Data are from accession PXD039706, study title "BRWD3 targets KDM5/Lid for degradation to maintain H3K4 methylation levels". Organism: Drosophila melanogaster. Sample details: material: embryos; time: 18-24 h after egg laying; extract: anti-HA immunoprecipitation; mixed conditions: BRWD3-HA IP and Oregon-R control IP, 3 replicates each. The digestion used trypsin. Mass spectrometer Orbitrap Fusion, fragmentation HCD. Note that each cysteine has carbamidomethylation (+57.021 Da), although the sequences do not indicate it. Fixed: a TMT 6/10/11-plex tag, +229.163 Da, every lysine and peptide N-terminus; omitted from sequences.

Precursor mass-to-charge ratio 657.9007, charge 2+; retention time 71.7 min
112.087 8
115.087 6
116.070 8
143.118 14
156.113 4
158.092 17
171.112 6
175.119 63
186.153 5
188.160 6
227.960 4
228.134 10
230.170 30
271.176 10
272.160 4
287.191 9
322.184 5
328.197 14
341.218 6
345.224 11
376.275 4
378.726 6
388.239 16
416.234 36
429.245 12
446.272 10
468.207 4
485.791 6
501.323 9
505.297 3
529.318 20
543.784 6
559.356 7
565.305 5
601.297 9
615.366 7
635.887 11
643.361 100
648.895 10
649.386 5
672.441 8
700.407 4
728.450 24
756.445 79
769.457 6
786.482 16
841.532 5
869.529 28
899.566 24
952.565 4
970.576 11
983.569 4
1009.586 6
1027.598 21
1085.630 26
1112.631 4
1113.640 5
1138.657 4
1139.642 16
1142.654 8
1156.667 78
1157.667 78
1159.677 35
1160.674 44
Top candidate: GEINLLTGIR, confident
Modified residues: only the fixed ones
Intensity explained: 63%
Taxon: Drosophila melanogaster
Order taken from the database: none
Ions assigned: R-NH3 immonium (112.087) | int(GI-CO) (143.118) | y_1-NH3 (158.092) | int(GI) (171.112) | y_1 (175.119) | int(IN) (228.134) | intact tag (230.170) | y_2-NH3 (271.176) | int(LTG) (272.160) | b_1 (287.191) | y_3-NH3 (328.197) | int(INL) (341.218) | y_3 (345.224) | a_2 (388.239) | b_2 (416.234) | y_4-NH3 (429.245) | y_4 (446.272) | a_3 (501.323) | b_3 (529.318) | y_5 (559.356) | a_4 (615.366) | b_4 (643.361) | prec-H2O(2+) (648.895) | prec-NH3(2+) (649.386) | y_6 (672.441) | a_5 (728.450) | b_5 (756.445) | y_7-NH3 (769.457) | y_7 (786.482) | a_6 (841.532) | b_6 (869.529) | y_8 (899.566) | b_7-H2O (952.565) | b_7 (970.576) | b_8-H2O (1009.586) | b_8 (1027.598)